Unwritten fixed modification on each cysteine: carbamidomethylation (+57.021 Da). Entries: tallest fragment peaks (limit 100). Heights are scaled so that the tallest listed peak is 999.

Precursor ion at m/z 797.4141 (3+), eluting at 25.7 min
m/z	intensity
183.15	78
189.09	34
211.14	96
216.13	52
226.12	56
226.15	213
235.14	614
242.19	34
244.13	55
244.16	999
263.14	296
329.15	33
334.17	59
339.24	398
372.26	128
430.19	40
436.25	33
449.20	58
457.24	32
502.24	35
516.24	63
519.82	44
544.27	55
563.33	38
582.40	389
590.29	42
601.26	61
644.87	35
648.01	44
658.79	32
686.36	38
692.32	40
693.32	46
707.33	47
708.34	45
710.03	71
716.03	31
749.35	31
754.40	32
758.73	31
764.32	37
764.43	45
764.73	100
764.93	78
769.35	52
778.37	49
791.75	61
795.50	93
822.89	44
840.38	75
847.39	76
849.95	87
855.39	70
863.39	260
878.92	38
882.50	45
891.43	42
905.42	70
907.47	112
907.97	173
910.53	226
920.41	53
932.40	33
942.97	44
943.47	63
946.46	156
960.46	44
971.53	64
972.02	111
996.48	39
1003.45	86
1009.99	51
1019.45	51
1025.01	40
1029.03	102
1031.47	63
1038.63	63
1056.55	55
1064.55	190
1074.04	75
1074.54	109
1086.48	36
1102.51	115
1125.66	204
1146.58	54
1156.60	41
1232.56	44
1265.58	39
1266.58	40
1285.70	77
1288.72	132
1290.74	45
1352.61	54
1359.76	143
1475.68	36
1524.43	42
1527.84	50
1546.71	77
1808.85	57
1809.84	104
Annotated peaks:
244.16 y2 +PK
372.26 y3 +K
582.40 y5 +PL
795.50 y7 +NV
910.53 y8 +D
1038.63 y9 +K
519.82 y9^2
1125.66 y10 +S
563.33 y10^2
1288.72 y11 +Y
644.87 y11^2
1359.76 y12 +A
1527.84 y14 +PA
764.43 y14^2
849.95 y16^2 +GN
907.47 y17^2 +D
971.53 y18^2 +K
1029.03 y19^2 +D
686.36 y19^3
1064.55 y20^2 +A
710.03 y20^3
263.14 b2 +VY
334.17 b3 +A
449.20 b4 +D
692.32 b6 +KD
749.35 b7 +G
863.39 b8 +N
1031.47 b10 +PA
516.24 b10^2
1102.51 b11 +A
1265.58 b12 +Y
1352.61 b13 +S
855.39 b16^2 +KDN
1808.85 b17 +V
1009.99 b19^2 +PL
1074.04 b20^2 +K
226.15 y2-H2O
235.14 a2
791.75 precursor-NH3^3
183.15 int. PL-CO
211.14 int. PL
216.13 int. SK
242.19 int. LK
244.13 int. DK
329.15 int. DNV
339.24 int. PLK
430.19 int. ADKD
457.24 int. KDNV
764.93 y14^2+i
907.97 y17^2+i
972.02 y18^2+i
1074.54 b20^2+i
1266.58 b12+i
1809.84 b17+i
Interpretation: VYADKDGNPAAYSKDNVPLKPK (0.99)
Matched intensity: 74% | Cleavages seen: 17 of 21 | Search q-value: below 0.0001 | Source protein: Dipeptidyl-peptidase (Fjoh_0416, A5FMW8) | Taxon: Flavobacterium johnsoniae | Observed mass: 2389.220 Da | Residues whose order the peaks leave open: V1-Y2, P9-A10, P18-L19, P21-K22

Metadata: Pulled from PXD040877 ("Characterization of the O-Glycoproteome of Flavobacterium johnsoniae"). organism=Flavobacterium johnsoniae UW101. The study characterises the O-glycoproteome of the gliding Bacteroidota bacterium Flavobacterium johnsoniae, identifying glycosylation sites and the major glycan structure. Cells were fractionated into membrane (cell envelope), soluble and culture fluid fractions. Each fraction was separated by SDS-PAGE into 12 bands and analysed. Recorded for this sample: strain: UW101; extract: SDS-PAGE gel bands, trypsin digest. Peptides were produced with trypsin as the protease. The mass spectrometer used for acquisition was Orbitrap Fusion Lumos.